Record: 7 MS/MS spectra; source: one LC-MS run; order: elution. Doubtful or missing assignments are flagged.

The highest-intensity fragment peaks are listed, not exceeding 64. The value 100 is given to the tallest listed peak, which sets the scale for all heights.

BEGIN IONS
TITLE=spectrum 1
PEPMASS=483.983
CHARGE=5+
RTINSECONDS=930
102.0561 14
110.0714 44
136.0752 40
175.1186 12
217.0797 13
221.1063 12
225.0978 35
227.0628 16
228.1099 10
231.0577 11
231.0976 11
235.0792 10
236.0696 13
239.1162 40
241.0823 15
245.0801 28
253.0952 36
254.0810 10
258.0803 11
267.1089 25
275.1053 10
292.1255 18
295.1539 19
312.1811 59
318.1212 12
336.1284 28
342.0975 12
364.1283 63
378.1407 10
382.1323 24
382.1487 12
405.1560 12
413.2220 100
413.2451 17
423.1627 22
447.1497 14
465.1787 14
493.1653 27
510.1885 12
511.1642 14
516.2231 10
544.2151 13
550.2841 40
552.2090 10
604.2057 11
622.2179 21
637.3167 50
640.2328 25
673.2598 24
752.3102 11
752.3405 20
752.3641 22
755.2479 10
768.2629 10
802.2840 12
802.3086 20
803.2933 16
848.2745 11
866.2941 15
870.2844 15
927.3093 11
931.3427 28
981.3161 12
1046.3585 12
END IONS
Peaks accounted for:
102.06,imm E
110.07,imm H
136.08,imm Y
175.12,y1+
275.11,b2-NH3+
292.13,b2+
295.15,y2-NH3+
312.18,y2+
413.22,y3+
516.22,a4+
544.22,b4+
550.28,y4+
637.32,y5+
673.26,b5+
752.34,y6+
768.26,b13++
802.31,b6+
931.34,b7+
1046.36,b8+
Candidate: YQDHEEEDDGDSDEDSHTHR (very high)
Source protein: Histidine rich calcium binding protein (Hrc, G5E8J6) | Location: 238-257 | Order not shown by the fragments: Y1-Q2, D3-H4, D9-D13

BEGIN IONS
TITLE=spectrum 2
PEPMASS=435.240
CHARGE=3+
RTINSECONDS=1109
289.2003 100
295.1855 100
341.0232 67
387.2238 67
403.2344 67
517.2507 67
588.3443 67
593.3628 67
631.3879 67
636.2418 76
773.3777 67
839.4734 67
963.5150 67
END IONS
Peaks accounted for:
387.22,y6++
403.23,y3+
773.38,b6+
Candidate: LC(cam)KEIEKDLR (high)
Source protein: WASH complex subunit 4 (Washc4, Q3UMB9) | Location: 676-685 | Order not shown by the fragments: L1-E4, I5-E6, D8-R10

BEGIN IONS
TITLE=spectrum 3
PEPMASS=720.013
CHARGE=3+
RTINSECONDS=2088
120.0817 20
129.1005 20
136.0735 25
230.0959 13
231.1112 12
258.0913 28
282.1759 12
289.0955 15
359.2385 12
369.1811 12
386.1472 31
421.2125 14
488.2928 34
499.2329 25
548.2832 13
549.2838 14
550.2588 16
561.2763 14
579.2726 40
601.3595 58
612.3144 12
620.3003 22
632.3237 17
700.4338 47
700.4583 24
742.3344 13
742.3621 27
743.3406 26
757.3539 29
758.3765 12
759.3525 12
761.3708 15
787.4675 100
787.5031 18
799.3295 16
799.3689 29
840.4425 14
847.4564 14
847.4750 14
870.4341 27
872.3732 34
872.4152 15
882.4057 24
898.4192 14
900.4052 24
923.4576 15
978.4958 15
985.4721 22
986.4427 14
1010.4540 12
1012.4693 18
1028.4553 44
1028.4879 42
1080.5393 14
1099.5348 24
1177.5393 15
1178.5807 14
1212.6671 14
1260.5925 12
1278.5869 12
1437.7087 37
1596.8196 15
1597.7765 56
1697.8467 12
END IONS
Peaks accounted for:
129.10,y1-H2O+
136.07,imm Y
548.28,b4+
549.28,b8++
632.32,y6+
761.37,y7+
898.42,y8+
1080.54,b8-NH3+
1260.59,b9+
Candidate: RYDLLC(cam)LYYHEPVSSDK (high)
Source protein: Calsequestrin-2 (Casq2, O09161) | Location: 48-64 | Order not shown by the fragments: R1-L4, L5-Y8, P12-K17

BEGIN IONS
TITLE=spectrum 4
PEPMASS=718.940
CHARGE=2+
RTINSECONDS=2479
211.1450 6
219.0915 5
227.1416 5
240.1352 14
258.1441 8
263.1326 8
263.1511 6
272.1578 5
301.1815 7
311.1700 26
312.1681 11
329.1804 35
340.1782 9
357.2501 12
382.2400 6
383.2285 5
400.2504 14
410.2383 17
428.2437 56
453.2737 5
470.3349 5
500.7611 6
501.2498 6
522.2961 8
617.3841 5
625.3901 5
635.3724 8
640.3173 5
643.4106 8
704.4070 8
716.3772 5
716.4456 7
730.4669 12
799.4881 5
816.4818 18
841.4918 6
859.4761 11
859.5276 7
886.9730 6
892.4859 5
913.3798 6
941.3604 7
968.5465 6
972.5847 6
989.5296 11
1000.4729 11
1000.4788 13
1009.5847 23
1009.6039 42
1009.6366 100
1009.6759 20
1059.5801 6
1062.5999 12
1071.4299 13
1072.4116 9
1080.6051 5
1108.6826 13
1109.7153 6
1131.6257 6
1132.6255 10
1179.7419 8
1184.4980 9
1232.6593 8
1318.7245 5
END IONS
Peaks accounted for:
211.15,PL internal
240.14,b3-H2O+
258.14,b3+
272.16,VTA internal
311.17,b4-H2O+
329.18,b4+
357.25,y3+
400.25,y7++
410.24,b5-H2O+
428.24,b5+
453.27,PLEI internal
470.33,y4+
799.49,y7+
1009.64,y9+
1062.60,b11-H2O+
1108.68,y10+
1179.74,y11+
Candidate: GVTAVPLEISLPLK (high)
Source protein: Nascent polypeptide-associated complex subunit alpha, muscle-specific form (Naca, P70670) | Location: 1046-1059 | Order not shown by the fragments: G1-T3, P6-L7, E8-S10, P12-K14

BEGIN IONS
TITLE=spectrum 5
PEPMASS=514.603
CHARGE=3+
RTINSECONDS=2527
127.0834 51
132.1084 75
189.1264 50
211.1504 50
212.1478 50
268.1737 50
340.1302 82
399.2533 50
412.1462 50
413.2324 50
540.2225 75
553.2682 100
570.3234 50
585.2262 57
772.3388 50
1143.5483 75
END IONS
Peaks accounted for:
189.13,y2+
399.25,y4+
570.32,y6+
585.23,b6-NH3+
1143.55,b12+
Candidate: AMVENGGLVTGNPLGI (low)

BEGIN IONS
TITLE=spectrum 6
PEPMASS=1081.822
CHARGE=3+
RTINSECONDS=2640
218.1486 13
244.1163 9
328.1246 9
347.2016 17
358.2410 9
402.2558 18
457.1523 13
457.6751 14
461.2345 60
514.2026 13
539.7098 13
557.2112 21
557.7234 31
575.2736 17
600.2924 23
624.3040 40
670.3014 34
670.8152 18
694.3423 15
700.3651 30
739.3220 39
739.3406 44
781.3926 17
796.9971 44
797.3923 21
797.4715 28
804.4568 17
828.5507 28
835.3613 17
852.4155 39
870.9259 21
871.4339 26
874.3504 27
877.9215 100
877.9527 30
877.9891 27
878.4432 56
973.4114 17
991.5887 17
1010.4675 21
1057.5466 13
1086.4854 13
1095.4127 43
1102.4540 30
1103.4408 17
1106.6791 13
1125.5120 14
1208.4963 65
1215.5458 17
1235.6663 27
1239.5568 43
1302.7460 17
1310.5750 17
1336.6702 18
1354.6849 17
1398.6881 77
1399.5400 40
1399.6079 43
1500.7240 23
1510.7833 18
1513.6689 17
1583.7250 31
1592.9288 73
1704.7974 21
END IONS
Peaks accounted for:
218.15,y2+
461.23,y4+
624.30,y5+
739.32,y6+
852.42,y7+
874.35,b7+
973.41,b8+
1010.47,y9+
1102.45,b9+
1125.51,y10+
1215.55,b10+
1239.56,y11+
1310.58,b23++
1500.72,b13+
1513.67,b26++
1583.73,y14+
Candidate: C(cam)HQYDGLVELATIC(cam)ALC(cam)NDSALDYNEAK (very high)
Source protein: Sarcoplasmic/endoplasmic reticulum calcium ATPase 2 (Atp2a2, O55143) | Location: 404-431 | Order not shown by the fragments: C1-L7, A11-I13, A15-C17, S20-A21, N25-E26, A27-K28

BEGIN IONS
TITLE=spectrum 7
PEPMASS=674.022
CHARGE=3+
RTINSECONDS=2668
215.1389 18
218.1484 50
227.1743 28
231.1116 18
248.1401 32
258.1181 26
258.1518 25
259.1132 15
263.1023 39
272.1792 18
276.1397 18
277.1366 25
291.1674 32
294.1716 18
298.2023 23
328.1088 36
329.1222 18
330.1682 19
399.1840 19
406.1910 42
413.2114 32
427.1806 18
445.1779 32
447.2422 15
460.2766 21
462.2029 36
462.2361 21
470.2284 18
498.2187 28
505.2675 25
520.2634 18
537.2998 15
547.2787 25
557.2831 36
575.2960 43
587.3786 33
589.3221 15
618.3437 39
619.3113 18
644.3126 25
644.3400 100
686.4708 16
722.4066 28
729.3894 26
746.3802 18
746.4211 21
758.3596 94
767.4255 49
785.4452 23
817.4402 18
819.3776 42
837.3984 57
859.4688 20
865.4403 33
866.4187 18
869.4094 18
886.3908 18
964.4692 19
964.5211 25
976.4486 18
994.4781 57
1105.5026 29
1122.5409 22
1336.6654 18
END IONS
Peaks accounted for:
218.15,y2+
227.17,b2+
460.28,y4+
589.32,y5+
767.43,b8-H2O+
785.45,b8+
865.44,y7+
976.45,y8-H2O+
994.48,y8+
1105.50,y9-NH3+
1122.54,y9+
1336.67,y11+
Candidate: LIAEGTVTLQEFEEEIAK (very high)
Source protein: 2-oxoglutarate dehydrogenase-like, mitochondrial (Ogdhl, E9Q7L0) | Location: 550-567 | Order not shown by the fragments: A3-V7, F12-E13, E15-I16, A17-K18

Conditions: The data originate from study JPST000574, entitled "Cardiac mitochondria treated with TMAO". Sample: Mus musculus. Recorded for this sample: run type: fraction series; material: cardiac mitochondria; extract: SDS-PAGE in-gel tryptic digest. Protein digestion was performed with trypsin. Acquired on TripleTOF 5600.